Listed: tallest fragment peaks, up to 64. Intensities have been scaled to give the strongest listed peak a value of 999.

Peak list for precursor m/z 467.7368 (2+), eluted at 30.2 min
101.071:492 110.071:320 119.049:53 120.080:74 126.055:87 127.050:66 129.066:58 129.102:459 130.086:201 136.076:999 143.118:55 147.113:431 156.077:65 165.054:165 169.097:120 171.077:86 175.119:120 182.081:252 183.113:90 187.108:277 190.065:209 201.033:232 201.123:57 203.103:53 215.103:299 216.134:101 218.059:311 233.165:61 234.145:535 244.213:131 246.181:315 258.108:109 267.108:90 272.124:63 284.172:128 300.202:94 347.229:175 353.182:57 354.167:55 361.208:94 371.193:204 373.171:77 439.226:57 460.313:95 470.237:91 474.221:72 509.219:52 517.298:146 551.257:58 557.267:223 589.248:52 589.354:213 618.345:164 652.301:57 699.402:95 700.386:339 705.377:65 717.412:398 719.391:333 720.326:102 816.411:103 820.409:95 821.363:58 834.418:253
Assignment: GC(+57.02)QELISK (confidence 99%)
Chemical formula: C38H67N11O14S
Monoisotopic mass: 933.4590 Da
Error: +0.1 ppm
Share of listed intensity explained: 40%
Bonds covered: 7 of 7
Protein's organism: Entamoeba histolytica
Measured neutral mass: 933.459 Da
Stretches of unproven order: none
Annotation:
101.07	imm Q
129.10	y1-H2O
130.09	y1-NH3
147.11	y1
190.07	a2
216.13	y2-H2O
218.06	b2
234.15	y2
347.23	y3
353.18	internal-QEL-H2O
371.19	internal-QEL
439.23	y7++
460.31	y4
589.35	y5
699.40	y6-H2O
700.39	y6-NH3
717.41	y6
Probable co-eluting peptide: VDTTGVDVK, 2+, precursor 467.25. Ions: b2 215.10, y2 246.18, y3 361.21, b5 474.22, y5 517.30, y6 618.35, y7 719.39, y8 834.42

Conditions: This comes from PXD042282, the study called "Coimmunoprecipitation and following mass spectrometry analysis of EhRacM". Sample source (organism): Entamoeba histolytica HM-1:IMSS. Sample conditions: strain: HM-1:IMSS; material: trophozoites; genotype: HA-EhRacM overexpression; treatment: DSP crosslinking; medium: BIS medium; extract: anti-HA co-immunoprecipitation eluate. Digestion was done with trypsin. Mass spectrometer used: Orbitrap Fusion Lumos.